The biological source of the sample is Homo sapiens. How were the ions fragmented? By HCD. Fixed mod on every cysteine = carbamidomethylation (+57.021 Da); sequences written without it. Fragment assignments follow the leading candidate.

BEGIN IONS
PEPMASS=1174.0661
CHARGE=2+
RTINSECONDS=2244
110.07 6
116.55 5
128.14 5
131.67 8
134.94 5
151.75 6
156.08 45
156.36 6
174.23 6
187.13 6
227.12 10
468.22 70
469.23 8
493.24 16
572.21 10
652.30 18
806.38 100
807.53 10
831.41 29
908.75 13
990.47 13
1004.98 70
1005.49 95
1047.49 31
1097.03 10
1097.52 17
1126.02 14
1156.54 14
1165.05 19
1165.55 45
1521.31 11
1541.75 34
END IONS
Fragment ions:
ion	m/z
Imm-H	110.07
y1	156.08
y2	227.12
y5	468.22
b6	493.24
y7	652.30
y9	806.38
b10	831.41
y11	990.47
y23 2+	1004.98
y23 2+ M+1	1005.49
y12	1047.49
y25 2+	1097.03
y25 2+ M+1	1097.52
precursor-H2O 2+	1165.05
precursor-NH3 2+	1165.55
b18	1541.75
Proposed peptides:
1) PGPSPGPGPSPGAMLGPSPGPSPGSAH, probability 0.90
Mods: none
Formula: C102H155N29O33S
Calculated monoisotopic mass: 2346.1063 Da
Mass error: +4.8 ppm
Explained intensity: 83%
Backbone bonds with an ion: 11 of 26
Protein: SWI/SNF-related matrix-associated actin-dependent regulator of chromatin subfamily A member 4 (SMARCA4, P51532)
Species: Homo sapiens
Residues the ladder does not order: P1-G2, P3-S4, P5-G6, P7-S10, P11-L15, P17-S18, P19-G20, P21-S22, P23-S25